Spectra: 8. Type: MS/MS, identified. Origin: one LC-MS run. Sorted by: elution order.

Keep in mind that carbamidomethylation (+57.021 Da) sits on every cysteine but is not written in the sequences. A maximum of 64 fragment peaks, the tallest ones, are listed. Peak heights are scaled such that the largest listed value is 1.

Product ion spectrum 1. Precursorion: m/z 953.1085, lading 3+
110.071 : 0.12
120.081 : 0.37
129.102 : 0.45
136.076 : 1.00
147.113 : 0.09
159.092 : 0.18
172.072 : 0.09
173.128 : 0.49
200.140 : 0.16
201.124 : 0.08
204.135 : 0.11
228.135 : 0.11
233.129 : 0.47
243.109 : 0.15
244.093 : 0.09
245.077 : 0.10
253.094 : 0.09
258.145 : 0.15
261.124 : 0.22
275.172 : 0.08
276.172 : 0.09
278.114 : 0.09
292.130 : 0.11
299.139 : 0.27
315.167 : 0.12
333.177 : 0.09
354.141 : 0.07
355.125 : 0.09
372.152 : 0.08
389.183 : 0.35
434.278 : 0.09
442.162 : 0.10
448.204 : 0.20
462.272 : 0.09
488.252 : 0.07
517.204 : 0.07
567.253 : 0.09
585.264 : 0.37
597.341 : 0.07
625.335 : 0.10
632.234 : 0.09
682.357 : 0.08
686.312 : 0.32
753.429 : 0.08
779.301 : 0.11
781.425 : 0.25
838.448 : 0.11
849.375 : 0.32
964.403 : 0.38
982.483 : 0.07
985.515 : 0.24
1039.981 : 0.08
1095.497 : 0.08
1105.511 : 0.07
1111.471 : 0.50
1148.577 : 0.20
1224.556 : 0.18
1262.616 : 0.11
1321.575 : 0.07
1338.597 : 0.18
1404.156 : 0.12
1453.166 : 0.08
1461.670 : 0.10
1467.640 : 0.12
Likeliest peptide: KFSVYGVGFYNQENLFDYTHDEGK (confidence 0.99)
Modifications: none; Calculated mass: 2856.3031 Da; Share of listed intensity explained: 68%; Measured neutral mass: 2856.304 Da
Ions assigned:
Imm-H: 110.07
Imm-F: 120.08
y1-H2O: 129.10
Imm-Y: 136.08
y1: 147.11
NL-CO internal: 200.14
y2: 204.14
NL internal: 228.14
NQ internal: 243.11
EN internal: 244.09
DE internal: 245.08
HD internal: 253.09
b2: 276.17
YN internal: 278.11
y3-H2O: 315.17
y3: 333.18
THD internal: 354.14
NQE internal: 372.15
a4: 434.28
y4: 448.20
b4: 462.27
DYTH internal: 517.20
y5-H2O: 567.25
y5: 585.26
a5: 597.34
b5: 625.34
b6: 682.36
y6: 686.31
a7: 753.43
b7: 781.43
b8: 838.45
y7: 849.38
y8: 964.40
b9: 985.52
y9: 1111.47
b10: 1148.58
y10: 1224.56
b11: 1262.62
y11-NH3: 1321.58
y11: 1338.60
y12: 1467.64

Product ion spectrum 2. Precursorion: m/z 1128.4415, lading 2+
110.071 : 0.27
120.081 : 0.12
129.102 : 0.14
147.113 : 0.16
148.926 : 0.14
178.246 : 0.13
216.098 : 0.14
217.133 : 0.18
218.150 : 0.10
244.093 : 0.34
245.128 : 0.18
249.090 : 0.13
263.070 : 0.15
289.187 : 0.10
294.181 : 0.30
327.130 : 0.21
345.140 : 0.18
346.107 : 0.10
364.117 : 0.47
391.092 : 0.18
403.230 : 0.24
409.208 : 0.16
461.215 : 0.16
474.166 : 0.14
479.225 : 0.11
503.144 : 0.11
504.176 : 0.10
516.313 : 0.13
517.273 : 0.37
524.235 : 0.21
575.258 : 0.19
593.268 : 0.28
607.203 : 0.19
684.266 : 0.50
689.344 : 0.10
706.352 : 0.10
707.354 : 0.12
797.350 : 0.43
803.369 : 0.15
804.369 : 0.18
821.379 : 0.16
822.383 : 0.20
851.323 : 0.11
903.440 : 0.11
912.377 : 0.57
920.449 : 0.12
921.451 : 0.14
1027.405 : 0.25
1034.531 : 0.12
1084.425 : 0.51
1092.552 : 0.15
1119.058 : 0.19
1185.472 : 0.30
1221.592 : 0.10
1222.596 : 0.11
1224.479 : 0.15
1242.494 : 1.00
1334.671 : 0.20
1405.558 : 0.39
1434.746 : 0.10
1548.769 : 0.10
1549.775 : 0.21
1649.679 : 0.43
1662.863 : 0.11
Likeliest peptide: NETM[+15.9949]DPFYGTGDDICDDFK (confidence 0.99)
Modifications: oxidation on M4; Calculated mass: 2254.8671 Da; Share of listed intensity explained: 62%; Protein: Hemin-binding protein (CUB97_01420, A0A2M8M762); Measured neutral mass: 2254.868 Da
Ions assigned:
Imm-F: 120.08
y1-H2O: 129.10
y1: 147.11
a2: 216.10
PF-CO internal: 217.13
b2: 244.09
PF internal: 245.13
TM[+15.9949] internal: 249.09
M[+15.9949]D internal: 263.07
y2: 294.18
b3-H2O: 327.13
b3: 345.14
TM[+15.9949]D-H2O internal: 346.11
TM[+15.9949]D internal: 364.12
CDD internal: 391.09
y3: 409.21
b4-H2O: 474.17
DDIC internal: 504.18
y4: 524.24
b5: 607.20
y5: 684.27
y6: 797.35
b7: 851.32
y7: 912.38
y8: 1027.41
y9: 1084.43
y10: 1185.47
y11-H2O: 1224.48
y11: 1242.49
y12: 1405.56
y14: 1649.68

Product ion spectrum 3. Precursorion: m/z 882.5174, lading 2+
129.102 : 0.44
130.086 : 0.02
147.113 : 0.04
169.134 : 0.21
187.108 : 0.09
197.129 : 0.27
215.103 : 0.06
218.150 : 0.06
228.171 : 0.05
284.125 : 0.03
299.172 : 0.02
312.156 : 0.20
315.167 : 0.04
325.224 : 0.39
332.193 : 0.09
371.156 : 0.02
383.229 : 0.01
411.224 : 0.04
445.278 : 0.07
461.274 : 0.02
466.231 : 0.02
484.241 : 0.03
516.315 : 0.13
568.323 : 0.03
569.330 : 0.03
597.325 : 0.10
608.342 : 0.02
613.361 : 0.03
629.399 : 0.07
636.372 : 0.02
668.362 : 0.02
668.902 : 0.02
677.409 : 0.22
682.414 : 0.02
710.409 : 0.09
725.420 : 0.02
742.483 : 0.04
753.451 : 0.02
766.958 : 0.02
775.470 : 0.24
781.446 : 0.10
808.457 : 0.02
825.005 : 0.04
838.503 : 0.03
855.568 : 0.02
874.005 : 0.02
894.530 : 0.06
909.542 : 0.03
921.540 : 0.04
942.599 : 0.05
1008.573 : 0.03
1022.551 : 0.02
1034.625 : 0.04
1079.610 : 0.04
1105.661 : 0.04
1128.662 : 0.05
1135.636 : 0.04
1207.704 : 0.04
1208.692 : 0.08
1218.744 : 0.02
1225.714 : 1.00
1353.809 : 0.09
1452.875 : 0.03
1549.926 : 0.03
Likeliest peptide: DVPVKPGESLLIALNAK (confidence 0.99)
Modifications: none; Calculated mass: 1763.0193 Da; Share of listed intensity explained: 87%; Measured neutral mass: 1763.020 Da
Ions assigned:
y1-H2O: 129.10
y1-NH3: 130.09
y1: 147.11
VP-CO internal: 169.13
a2: 187.11
VP internal: 197.13
b2: 215.10
y2: 218.15
VK internal: 228.17
PGE internal: 284.13
ALN internal: 299.17
b3: 312.16
y3-NH3: 315.17
PVK internal: 325.22
y3: 332.19
PGES internal: 371.16
a4: 383.23
b4: 411.22
y4: 445.28
PGESL internal: 484.24
y5: 516.32
b11++: 568.32
PGESLL internal: 597.33
PVKPGE internal: 608.34
y12++: 613.36
y6: 629.40
b6: 636.37
y13-NH3++: 668.90
y13++: 677.41
y7: 742.48
y15-NH3++: 766.96
y15++: 775.47
y16++: 825.01
y8: 855.57
p-NH3++: 874.01
y9: 942.60
b10: 1022.55
y11: 1128.66
b11: 1135.64
y12-H2O: 1207.70
y12-NH3: 1208.69
y12: 1225.71
y13: 1353.81
y14: 1452.88
y15: 1549.93

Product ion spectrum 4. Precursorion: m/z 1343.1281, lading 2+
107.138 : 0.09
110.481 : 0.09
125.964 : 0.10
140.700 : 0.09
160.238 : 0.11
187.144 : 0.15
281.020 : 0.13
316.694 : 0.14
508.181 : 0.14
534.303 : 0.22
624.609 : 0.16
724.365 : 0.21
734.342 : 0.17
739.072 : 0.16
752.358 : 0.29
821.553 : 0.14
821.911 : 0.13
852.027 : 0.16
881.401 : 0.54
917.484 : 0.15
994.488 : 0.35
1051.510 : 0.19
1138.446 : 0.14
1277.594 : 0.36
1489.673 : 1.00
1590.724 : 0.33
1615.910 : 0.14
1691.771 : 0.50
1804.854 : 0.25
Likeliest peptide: TIGDVEHELTTPDCATFYTPVYR (confidence 0.90)
Modifications: only the fixed ones; Calculated mass: 2684.2428 Da; Share of listed intensity explained: 66%; Protein: Uncharacterized protein (CTM46_03330, A0A2D3LIY2); Measured neutral mass: 2684.242 Da
Ions assigned:
a2: 187.14
y4: 534.30
a7: 724.37
b7-H2O: 734.34
b7: 752.36
b8: 881.40
b9: 994.49
y10: 1277.59
y12: 1489.67
y13: 1590.72
y14: 1691.77
y15: 1804.85

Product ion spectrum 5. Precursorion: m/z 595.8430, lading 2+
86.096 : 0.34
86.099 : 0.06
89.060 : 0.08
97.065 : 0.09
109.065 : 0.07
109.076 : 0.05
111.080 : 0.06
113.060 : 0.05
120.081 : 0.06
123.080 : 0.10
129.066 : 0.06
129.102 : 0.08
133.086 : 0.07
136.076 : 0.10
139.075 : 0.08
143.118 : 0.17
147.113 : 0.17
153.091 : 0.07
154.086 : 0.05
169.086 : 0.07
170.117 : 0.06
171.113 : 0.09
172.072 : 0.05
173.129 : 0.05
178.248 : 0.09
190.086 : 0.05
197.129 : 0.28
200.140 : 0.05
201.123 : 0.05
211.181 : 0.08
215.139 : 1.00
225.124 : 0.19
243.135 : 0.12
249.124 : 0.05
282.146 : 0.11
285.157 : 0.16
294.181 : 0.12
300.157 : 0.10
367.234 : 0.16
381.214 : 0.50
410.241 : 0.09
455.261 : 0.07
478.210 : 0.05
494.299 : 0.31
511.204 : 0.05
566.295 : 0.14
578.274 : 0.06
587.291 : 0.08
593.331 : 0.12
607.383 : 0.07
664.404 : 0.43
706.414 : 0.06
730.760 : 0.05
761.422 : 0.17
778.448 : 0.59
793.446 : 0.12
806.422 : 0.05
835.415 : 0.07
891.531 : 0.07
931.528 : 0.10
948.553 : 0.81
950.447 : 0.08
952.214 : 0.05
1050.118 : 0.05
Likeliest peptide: EIGLNGIISFK (confidence 0.99)
Modifications: none; Calculated mass: 1189.6707 Da; Share of listed intensity explained: 69%; Measured neutral mass: 1189.671 Da
Ions assigned:
Imm-L/I: 86.10
Imm-F: 120.08
y1-H2O: 129.10
IG-CO internal: 143.12
y1: 147.11
IG internal: 171.11
NG internal: 172.07
IS-CO internal: 173.13
IS internal: 201.12
a2: 215.14
b2-H2O: 225.12
b2: 243.14
b3-H2O: 282.15
GLN internal: 285.16
y2: 294.18
b3: 300.16
y3: 381.21
y4: 494.30
b6-H2O: 566.30
y5: 607.38
y6: 664.40
y7-NH3: 761.42
y7: 778.45
b8-NH3: 793.45
y8: 891.53
y9-NH3: 931.53
y9: 948.55

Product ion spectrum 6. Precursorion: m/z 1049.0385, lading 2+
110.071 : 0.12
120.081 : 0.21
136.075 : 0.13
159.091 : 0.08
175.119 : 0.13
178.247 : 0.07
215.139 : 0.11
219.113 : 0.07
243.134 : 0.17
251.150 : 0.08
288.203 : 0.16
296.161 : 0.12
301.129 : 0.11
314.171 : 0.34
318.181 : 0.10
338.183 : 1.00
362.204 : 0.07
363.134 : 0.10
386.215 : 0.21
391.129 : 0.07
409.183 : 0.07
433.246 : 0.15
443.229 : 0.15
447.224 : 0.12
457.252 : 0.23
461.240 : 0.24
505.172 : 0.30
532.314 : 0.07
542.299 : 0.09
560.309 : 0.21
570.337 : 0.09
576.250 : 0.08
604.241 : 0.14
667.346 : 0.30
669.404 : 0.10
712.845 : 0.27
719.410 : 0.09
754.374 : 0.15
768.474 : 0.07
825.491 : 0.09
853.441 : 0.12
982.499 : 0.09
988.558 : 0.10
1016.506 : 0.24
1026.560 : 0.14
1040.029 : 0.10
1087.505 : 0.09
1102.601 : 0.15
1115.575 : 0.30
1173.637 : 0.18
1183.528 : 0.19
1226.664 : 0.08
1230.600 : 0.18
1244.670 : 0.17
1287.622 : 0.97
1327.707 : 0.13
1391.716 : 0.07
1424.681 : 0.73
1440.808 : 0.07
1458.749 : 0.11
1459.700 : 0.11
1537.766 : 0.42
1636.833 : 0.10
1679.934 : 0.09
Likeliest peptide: EIAFVLHGDVYVTSLDYR (confidence 0.99)
Modifications: none; Calculated mass: 2096.0579 Da; Share of listed intensity explained: 64%; Measured neutral mass: 2096.062 Da
Ions assigned:
Imm-H: 110.07
Imm-F: 120.08
Imm-Y: 136.08
y1: 175.12
a2: 215.14
AF internal: 219.11
b2: 243.13
LH internal: 251.15
b3-H2O: 296.16
b3: 314.17
AFV internal: 318.18
y2: 338.18
HGDV internal: 409.18
a4: 433.25
b4-H2O: 443.23
b4: 461.24
a5: 532.31
b5-H2O: 542.30
b5: 560.31
y12++: 712.85
y6: 754.37
y7: 853.44
b9: 982.50
y8: 1016.51
p-H2O++: 1040.03
y9: 1115.58
y10: 1230.60
y11: 1287.62
y12: 1424.68
y13: 1537.77
y14: 1636.83

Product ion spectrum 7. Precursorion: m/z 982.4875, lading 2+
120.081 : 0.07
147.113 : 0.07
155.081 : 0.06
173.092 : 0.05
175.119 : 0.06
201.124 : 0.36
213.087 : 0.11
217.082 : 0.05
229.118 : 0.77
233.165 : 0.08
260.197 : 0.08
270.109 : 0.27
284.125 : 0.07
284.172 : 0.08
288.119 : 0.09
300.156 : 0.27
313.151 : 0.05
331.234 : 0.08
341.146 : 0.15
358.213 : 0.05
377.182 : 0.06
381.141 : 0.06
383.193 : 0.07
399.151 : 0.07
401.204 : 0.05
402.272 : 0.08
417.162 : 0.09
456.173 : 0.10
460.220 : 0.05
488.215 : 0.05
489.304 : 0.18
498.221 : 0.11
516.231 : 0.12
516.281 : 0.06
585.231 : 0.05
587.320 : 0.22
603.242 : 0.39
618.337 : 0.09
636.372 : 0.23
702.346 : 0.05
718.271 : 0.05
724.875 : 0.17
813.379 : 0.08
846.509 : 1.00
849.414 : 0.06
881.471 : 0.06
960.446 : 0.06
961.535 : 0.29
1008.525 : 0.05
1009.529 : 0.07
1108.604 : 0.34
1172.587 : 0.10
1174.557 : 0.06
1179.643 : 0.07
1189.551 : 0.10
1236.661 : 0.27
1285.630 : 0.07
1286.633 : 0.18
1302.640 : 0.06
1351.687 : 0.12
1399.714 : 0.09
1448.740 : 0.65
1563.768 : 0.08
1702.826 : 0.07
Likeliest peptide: VEATDPDGAFDPIFSAAIK (confidence 0.99)
Modifications: none; Calculated mass: 1962.9575 Da; Share of listed intensity explained: 79%; Protein: Halomucin (CUB97_11720, A0A2M8M465); Measured neutral mass: 1962.960 Da
Ions assigned:
Imm-F: 120.08
y1: 147.11
AT-H2O internal: 155.08
AT internal: 173.09
a2: 201.12
DP internal: 213.09
TD internal: 217.08
b2: 229.12
y2: 260.20
PDG internal: 270.11
ATD internal: 288.12
b3: 300.16
y3: 331.23
PDGA internal: 341.15
PIF internal: 358.21
FSAA internal: 377.18
b4-H2O: 383.19
b4: 401.20
y4: 402.27
EATD internal: 417.16
PDGAF internal: 488.22
y5: 489.30
b5-H2O: 498.22
b5: 516.23
PIFSA internal: 516.28
PIFSAA internal: 587.32
PDGAFD internal: 603.24
y6: 636.37
y14++: 724.88
y8: 846.51
y9: 961.54
y10: 1108.60
y11: 1179.64
y12: 1236.66
y13: 1351.69
y14: 1448.74
y15: 1563.77

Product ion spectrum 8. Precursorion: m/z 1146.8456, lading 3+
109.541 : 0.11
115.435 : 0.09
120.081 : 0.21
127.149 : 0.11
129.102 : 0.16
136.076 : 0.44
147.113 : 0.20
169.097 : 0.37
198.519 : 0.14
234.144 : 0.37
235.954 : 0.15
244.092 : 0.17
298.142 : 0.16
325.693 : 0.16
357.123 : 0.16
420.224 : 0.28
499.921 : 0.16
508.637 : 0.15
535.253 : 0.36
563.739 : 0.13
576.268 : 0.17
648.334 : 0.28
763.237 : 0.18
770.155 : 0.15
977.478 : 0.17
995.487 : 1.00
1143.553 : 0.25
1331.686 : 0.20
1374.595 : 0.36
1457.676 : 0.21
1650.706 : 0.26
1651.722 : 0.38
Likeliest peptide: SLDQIDEHSWYFEPAYSNNFPSYIDWSK (confidence 0.90)
Modifications: none; Calculated mass: 3437.5153 Da; Share of listed intensity explained: 72%; Measured neutral mass: 3437.515 Da
Ions assigned:
Imm-F: 120.08
y1-H2O: 129.10
Imm-Y: 136.08
y1: 147.11
PA internal: 169.10
y2: 234.14
DQ internal: 244.09
b3-H2O: 298.14
y3: 420.22
y4: 535.25
PSYID internal: 576.27
y5: 648.33
y8-H2O: 977.48
y8: 995.49
b11: 1374.60
y12: 1457.68
b13: 1650.71
b13 isotope: 1651.72

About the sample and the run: Source organism: Prevotella intermedia ATCC 25611 = DSM 20706. Cells lysed and fractionated; SDS-PAGE into 12 gel segments, in-gel trypsin digestion; Dionex UHPLC with Orbitrap Fusion Lumos, FAIMS, HCD/CID/ETD/EThcD. Sample details: strain: ATCC 25611. Digestion was done with trypsin. The experiment used Orbitrap Fusion Lumos as its mass spectrometer.